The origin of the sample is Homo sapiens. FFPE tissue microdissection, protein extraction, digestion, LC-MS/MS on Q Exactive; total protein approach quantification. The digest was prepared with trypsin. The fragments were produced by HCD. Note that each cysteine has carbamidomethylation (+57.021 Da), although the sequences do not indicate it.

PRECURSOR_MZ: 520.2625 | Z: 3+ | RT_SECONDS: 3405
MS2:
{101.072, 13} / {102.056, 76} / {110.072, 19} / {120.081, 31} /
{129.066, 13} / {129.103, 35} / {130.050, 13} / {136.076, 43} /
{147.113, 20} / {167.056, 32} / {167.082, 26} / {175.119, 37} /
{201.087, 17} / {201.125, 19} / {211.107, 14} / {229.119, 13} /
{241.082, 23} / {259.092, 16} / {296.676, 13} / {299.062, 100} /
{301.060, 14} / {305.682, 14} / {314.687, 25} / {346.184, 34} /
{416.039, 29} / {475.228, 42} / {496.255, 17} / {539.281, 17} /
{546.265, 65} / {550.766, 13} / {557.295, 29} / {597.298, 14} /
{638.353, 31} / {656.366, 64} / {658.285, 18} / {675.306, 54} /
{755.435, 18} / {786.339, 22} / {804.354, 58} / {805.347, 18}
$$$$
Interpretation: [Acetyl]-EKKEVVEEAENGR
Confidence: 0.98
Modifications: acetylation on the N-terminus
Elemental formula: C64H107N19O26
Monoisotopic mass: 1557.7635 Da
Matched intensity: 57%
Bond coverage: 8 of 12
Source protein: Prothymosin alpha (PTMA, P06454)
Observed mass: 1557.766 Da
Residues whose order the peaks leave open: E1-E4, N11-G12
Fragment assignments: 102.056 is immonium E, 175.119 is y1, 201.087 is internal EA, 201.125 is internal EV-28, 211.107 is internal EV-18, 229.119 is internal EV, 241.082 is internal EE-18, 259.092 is internal EE, 346.184 is y3, 475.228 is y4, 539.281 is b4-18, 546.265 is y5, 557.295 is b4, 638.353 is b5-18, 656.366 is b5, 658.285 is y6-17, 675.306 is y6, 755.435 is b6, 786.339 is y7-18, 804.354 is y7